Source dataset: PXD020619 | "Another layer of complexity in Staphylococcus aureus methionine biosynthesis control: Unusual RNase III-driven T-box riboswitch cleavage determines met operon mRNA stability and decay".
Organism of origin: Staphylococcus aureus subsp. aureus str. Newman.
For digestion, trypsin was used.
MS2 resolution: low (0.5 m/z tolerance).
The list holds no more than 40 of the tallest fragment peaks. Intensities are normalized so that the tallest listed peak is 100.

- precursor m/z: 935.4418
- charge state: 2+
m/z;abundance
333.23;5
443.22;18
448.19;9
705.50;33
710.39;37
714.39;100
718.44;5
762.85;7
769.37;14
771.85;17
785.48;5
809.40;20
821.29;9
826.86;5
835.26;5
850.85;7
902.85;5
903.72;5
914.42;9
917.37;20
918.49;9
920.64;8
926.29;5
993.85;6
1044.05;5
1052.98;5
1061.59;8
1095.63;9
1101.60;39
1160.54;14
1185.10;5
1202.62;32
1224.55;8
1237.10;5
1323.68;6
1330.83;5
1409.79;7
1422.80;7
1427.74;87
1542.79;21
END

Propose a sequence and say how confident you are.
LDVDPQTYEVYVDGEK
Assignment confidence: very high, 99%

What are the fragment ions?
333.23,y3
443.22,b4
448.19,y4
705.50,y12-H2O 2+
710.39,y6
714.39,y12 2+
762.85,y13-H2O 2+
769.37,b7
771.85,y13 2+
809.40,y7
821.29,y14 2+
914.42,b8-H2O
920.64,y8-H2O
1061.59,b9
1101.60,y9
1160.54,b10
1202.62,y10
1323.68,b11
1330.83,y11
1409.79,y12-H2O
1422.80,b12
1427.74,y12
1542.79,y13

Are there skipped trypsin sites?
Count: 0.

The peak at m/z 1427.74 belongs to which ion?
The ion y12 accounts for m/z 1427.74: the last 12 residues (PQTYEVYVDGEK), charge 1+.

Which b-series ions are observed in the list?
b4, b7, b9, b10, b11 and b12.